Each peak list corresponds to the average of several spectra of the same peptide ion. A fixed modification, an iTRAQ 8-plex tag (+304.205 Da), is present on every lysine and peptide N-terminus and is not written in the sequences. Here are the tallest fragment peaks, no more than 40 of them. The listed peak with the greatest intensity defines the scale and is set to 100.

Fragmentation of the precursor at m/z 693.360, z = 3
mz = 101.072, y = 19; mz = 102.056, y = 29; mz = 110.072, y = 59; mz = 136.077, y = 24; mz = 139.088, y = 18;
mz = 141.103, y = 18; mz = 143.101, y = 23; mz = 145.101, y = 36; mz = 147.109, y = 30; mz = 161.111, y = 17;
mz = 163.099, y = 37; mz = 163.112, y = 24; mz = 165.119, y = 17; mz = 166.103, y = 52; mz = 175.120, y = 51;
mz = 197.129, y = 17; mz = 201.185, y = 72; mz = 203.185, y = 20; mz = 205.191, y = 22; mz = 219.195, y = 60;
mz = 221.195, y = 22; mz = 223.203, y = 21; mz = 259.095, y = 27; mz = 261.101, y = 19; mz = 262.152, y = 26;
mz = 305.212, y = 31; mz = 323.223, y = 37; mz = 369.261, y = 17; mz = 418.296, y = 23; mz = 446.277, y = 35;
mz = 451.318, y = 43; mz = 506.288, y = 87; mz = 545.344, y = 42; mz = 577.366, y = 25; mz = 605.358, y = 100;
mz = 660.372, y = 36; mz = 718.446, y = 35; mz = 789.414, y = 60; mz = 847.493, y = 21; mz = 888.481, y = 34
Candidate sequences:
#1 SNVLENNDVEDVAISR - 0.99
Modifications: only the fixed ones | Theoretical neutral mass: 2077.0594 Da | Protein: Penicillin-binding protein 1A (mrcA, P02918) | Location: 627-642 | Taxon: Escherichia coli | Residues the ladder does not order: S1-N2, N6-D8, A13-I14
Identified fragments:
mz = 101.072, y = 19, ion = unknown; mz = 102.056, y = 29, ion = Imm-E; mz = 110.072, y = 59, ion = unknown; mz = 136.077, y = 24, ion = unknown; mz = 139.088, y = 18, ion = unknown;
mz = 141.103, y = 18, ion = unknown; mz = 143.101, y = 23, ion = unknown; mz = 145.101, y = 36, ion = unknown; mz = 147.109, y = 30, ion = unknown; mz = 161.111, y = 17, ion = unknown;
mz = 163.099, y = 37, ion = unknown; mz = 163.112, y = 24, ion = unknown; mz = 165.119, y = 17, ion = unknown; mz = 166.103, y = 52, ion = unknown; mz = 175.120, y = 51, ion = y1;
mz = 197.129, y = 17, ion = unknown; mz = 201.185, y = 72, ion = unknown; mz = 203.185, y = 20, ion = unknown; mz = 205.191, y = 22, ion = unknown; mz = 219.195, y = 60, ion = unknown;
mz = 221.195, y = 22, ion = unknown; mz = 223.203, y = 21, ion = unknown; mz = 259.095, y = 27, ion = unknown; mz = 261.101, y = 19, ion = unknown; mz = 262.152, y = 26, ion = y2;
mz = 305.212, y = 31, ion = whole tag; mz = 323.223, y = 37, ion = unknown; mz = 369.261, y = 17, ion = unknown; mz = 418.296, y = 23, ion = unknown; mz = 446.277, y = 35, ion = y4;
mz = 451.318, y = 43, ion = unknown; mz = 506.288, y = 87, ion = b2; mz = 545.344, y = 42, ion = y5; mz = 577.366, y = 25, ion = a3; mz = 605.358, y = 100, ion = b3;
mz = 660.372, y = 36, ion = y6; mz = 718.446, y = 35, ion = b4; mz = 789.414, y = 60, ion = y7; mz = 847.493, y = 21, ion = b5; mz = 888.481, y = 34, ion = y8

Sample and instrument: Taxonomy: Escherichia coli. Fragmented using HCD.